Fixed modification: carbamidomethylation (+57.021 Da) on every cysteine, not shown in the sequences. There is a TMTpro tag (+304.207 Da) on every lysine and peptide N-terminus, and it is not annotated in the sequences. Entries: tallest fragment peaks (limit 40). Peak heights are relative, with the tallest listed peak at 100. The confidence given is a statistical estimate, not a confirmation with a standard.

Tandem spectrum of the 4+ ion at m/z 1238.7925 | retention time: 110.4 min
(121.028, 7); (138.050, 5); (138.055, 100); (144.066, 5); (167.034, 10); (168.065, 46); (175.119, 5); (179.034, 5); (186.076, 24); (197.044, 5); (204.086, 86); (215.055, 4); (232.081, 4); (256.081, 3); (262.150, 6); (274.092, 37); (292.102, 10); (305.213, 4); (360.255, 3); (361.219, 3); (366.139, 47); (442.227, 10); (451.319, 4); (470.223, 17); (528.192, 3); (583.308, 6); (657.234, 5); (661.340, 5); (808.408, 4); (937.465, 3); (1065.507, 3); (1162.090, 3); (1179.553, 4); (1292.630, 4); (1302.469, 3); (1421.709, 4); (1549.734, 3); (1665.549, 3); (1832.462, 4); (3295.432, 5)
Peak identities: nothing assigned
Call: no confident match
Measured neutral mass: 4951.141 Da

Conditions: The sample is from Homo sapiens. Digestion enzyme: trypsin. The instrument in this experiment was Orbitrap Exploris 480; ions were fragmented by HCD.